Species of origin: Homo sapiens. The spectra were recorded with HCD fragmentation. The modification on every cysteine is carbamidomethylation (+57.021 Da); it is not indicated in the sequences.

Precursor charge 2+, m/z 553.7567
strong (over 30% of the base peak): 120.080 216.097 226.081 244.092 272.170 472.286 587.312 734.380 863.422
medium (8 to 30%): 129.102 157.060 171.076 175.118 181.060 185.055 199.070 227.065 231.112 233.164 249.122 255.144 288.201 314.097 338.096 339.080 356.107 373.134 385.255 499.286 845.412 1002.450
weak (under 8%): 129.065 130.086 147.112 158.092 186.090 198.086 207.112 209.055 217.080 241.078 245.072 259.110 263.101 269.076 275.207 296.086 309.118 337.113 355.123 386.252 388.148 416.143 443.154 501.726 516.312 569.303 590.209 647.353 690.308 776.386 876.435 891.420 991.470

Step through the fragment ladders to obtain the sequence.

Precursor record: m/z 553.7567 | charge 2+ | neutral mass 1105.499 Da.

Here is the y series, read from the C-terminus and starting from water plus a proton (19.018):
y1 175.118: +156.100 = R
y2 272.170: +97.052 = P
y3 385.255: +113.085 = L/I
y4 472.286: +87.031 = S
y5 587.312: +115.026 = D
y6 734.380: +147.068 = F
y7 863.422: +129.042 = E
The gap from the last y ion to the whole peptide (MH+) is 243.08, which corresponds to tentatively D + Q, or E + N, or G + W, order unknown

b ions: N-terminus first, starting mass one proton (1.007):
b2 244.092: +243.085 = tentatively D + Q, or E + N, or G + W, order unknown
b3 373.134: +129.042 = E

These steps get as far as [243.085 Da]EFDSLPR, leaving the gaps open. Read L as L or I.

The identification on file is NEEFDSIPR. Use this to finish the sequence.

NE weighs 243.086, for the gap of 243.085.
Its calculated mass is 1105.504 Da, and the precursor gives 1105.499.

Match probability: 99%
Peak annotations: 175.118 (y1); 272.170 (y2); 385.255 (y3); 472.286 (y4); 587.312 (y5); 734.380 (y6); 863.422 (y7); 244.092 (b2); 373.134 (b3); 158.092 (y1-NH3); 255.144 (y2-NH3); 569.303 (y5-H2O); 845.412 (y7-H2O); 226.081 (b2-H2O); 227.065 (b2-NH3); 355.123 (b3-H2O); 356.107 (b3-NH3); 216.097 (a2); 263.101 (int. FD); 120.080 (Imm-F)